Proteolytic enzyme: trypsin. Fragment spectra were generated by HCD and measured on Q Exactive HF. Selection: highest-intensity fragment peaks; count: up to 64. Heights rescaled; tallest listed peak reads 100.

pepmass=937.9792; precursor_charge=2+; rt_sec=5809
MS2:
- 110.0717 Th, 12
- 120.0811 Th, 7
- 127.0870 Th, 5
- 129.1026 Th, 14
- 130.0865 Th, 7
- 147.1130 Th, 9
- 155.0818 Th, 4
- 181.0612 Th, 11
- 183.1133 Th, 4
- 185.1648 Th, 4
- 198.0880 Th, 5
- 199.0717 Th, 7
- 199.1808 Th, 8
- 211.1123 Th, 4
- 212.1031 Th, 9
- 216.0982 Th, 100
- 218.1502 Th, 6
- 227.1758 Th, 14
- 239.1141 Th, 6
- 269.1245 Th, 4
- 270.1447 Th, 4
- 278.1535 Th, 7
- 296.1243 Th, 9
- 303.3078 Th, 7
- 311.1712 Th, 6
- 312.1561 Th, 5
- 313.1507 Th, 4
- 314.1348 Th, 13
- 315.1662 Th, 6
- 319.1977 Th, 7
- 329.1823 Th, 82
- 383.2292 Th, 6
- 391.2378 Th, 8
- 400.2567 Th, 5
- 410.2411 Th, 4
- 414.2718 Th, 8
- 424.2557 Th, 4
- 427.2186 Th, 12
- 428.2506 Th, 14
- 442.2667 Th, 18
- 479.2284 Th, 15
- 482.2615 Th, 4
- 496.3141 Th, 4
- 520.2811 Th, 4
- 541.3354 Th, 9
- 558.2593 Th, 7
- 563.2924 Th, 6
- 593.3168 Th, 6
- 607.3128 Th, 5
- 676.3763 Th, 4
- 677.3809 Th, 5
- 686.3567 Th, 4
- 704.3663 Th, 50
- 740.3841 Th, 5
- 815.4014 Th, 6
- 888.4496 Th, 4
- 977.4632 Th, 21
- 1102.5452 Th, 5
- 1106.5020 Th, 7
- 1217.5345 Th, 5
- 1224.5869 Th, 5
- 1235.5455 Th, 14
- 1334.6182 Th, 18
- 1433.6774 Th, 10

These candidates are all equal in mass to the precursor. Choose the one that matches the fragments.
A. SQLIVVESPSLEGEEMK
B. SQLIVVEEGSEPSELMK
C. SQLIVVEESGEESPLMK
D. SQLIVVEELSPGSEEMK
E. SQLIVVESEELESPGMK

B, namely SQLIVVEEGSEPSELMK.

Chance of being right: 0.99
Peak assignments: 147.1130 = y1+ | 278.1535 = y2+ | 391.2378 = y3+ | 520.2811 = y4+ | 607.3128 = y5+ | 704.3663 = y6+ | 977.4632 = y9+ | 1106.5020 = y10+ | 1235.5455 = y11+ | 1334.6182 = y12+ | 1433.6774 = y13+ | 216.0982 = b2+ | 329.1823 = b3+ | 442.2667 = b4+ | 541.3354 = b5+ | 129.1026 = y1-H2O+ | 130.0865 = y1-NH3+ | 686.3567 = y6-H2O+ | 815.4014 = y7-H2O+ | 1217.5345 = y11-H2O+ | 198.0880 = b2-H2O+ | 199.0717 = b2-NH3+ | 311.1712 = b3-H2O+ | 312.1561 = b3-NH3+ | 424.2557 = b4-H2O+ | 414.2718 = a4+ | 199.1808 = int. LI-CO | 227.1758 = int. LI | 296.1243 = int. SEP-H2O | 314.1348 = int. SEP | 427.2186 = int. PSEL | 558.2593 = int. PSELM
Apparently also in the isolation window: HTGPGILSM[Oxidation]ANAGPNTNGSQFFIC[Carbamidomethyl]TAK (3+, m/z 936.45): 218.1502 = y2+ | 239.1141 = b2+ | 319.1977 = y3+ | 479.2284 = y4+ | 563.2924 = b6+ | 676.3763 = b7+